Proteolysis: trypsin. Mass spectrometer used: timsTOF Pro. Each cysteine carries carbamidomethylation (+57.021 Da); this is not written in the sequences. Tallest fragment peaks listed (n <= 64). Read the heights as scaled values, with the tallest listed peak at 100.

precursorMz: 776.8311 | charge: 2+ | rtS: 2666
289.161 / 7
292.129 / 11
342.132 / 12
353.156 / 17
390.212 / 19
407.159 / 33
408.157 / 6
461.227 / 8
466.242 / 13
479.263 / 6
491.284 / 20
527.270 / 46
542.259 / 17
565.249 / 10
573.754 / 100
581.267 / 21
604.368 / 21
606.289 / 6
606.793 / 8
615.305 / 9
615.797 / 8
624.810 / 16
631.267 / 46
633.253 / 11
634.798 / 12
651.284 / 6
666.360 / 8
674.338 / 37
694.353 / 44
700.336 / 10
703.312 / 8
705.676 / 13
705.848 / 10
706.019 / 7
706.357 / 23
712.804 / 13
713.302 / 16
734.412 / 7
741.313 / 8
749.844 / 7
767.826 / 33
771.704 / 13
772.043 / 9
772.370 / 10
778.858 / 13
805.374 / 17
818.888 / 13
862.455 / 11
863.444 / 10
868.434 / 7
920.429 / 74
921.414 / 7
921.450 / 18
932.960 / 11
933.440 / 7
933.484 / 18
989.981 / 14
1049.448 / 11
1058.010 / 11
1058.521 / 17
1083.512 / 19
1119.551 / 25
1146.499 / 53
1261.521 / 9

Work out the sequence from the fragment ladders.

The precursor appears at m/z 776.8311 with charge 2+; its neutral mass is 1551.648 Da.

Series: y; read from: C-terminus; start: water plus a proton (19.018):
y2 289.161: +270.143 = maybe N + R; order not shown
y3 390.212: +101.051 = T
y4 527.270: +137.058 = H
y5 674.338: +147.068 = F
y6 805.374: +131.036 = M
y8 1049.448: +244.074 = maybe D + E, or M(+15.99) + P; order not shown
y9 1146.499: +97.051 = P
y10 1261.521: +115.022 = D
How far from the last y ion to MH+? 291.13 = maybe Q + Y; order not shown

b ladder as read from the N-terminus, with a proton (1.007) as the base:
b(n) 292.129: +291.122 = maybe Q + Y; order not shown
b(n) 407.159: +115.030 = D
b(n) 633.253: +226.094 = maybe E + P; order not shown

b 633.253 plus y 1049.448 differs from the neutral mass plus two protons by 129.04 = E
b 633.253 plus y 805.374 differs from the neutral mass plus two protons by 115.04 = D

That gives {291.122}DPEDMFHT{270.143}; these steps do not settle the rest.

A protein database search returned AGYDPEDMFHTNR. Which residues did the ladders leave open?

Gap 291.122 -> AGY (291.122)
Gap 270.143 -> NR (270.144)
The peptide's calculated mass is 1551.641 Da.

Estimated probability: 99%
Peak identities: y(2) (289.16) | y(3) (390.21) | y(4) (527.27) | y(5) (674.34) | y(6) (805.37) | y(8) (1049.45) | y(9) (1146.50) | y(9)++ (573.75) | y(10) (1261.52) | y(10)++ (631.27) | y(11)++ (712.80) | y(12)++ (741.31) | b(3) (292.13) | b(4) (407.16) | b(6) (633.25) | y(9)-NH3++ (565.25) | precursor-H2O++ (767.83) | int. DPE (342.13) | int. HTN (353.16) | y(11)++ M+1 (713.30)